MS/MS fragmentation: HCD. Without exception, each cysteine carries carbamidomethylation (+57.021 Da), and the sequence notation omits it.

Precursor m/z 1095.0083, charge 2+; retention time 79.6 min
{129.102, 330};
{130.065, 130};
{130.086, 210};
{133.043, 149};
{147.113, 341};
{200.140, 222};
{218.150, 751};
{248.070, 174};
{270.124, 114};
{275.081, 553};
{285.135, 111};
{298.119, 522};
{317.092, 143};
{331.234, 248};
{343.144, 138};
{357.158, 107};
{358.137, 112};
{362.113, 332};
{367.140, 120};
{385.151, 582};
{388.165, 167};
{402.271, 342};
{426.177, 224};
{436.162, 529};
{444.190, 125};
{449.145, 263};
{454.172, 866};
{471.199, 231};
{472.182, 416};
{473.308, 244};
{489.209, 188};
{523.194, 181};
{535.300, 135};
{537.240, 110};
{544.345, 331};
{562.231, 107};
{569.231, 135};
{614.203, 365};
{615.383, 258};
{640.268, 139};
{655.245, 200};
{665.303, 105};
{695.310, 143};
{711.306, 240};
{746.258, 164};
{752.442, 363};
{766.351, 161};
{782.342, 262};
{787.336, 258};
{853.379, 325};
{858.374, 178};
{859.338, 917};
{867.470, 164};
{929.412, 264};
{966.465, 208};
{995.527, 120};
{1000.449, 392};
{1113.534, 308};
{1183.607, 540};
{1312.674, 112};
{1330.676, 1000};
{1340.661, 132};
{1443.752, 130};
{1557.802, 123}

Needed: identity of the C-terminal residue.
Lysine (K).

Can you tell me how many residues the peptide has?
20 amino acid residues.

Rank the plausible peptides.
[-17.0265]-QWSSCNIFSTQDHAAAAIAK
Confidence: very strong

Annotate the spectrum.
y1-H2O 129.102, y1-NH3 130.086, immonium C(cam) 133.043, y1 147.113, y2-H2O 200.140, y2 218.150, SC internal 248.070, a2 270.124, CN internal 275.081, b2 298.119, y3 331.234, a3 357.158, SCN internal 362.113, b3-H2O 367.140, b3 385.151, CNI internal 388.165, y4 402.271, a4 444.190, SSCN internal 449.145, b4-H2O 454.172, b4 472.182, y5 473.308, y6 544.345, b5-H2O 614.203, y7 615.383, b6 746.258, y8 752.442, b7 859.338, y9 867.470, y10 995.527, y12 1183.607, y13-H2O 1312.674, y13 1330.676, y14 1443.752, y15 1557.802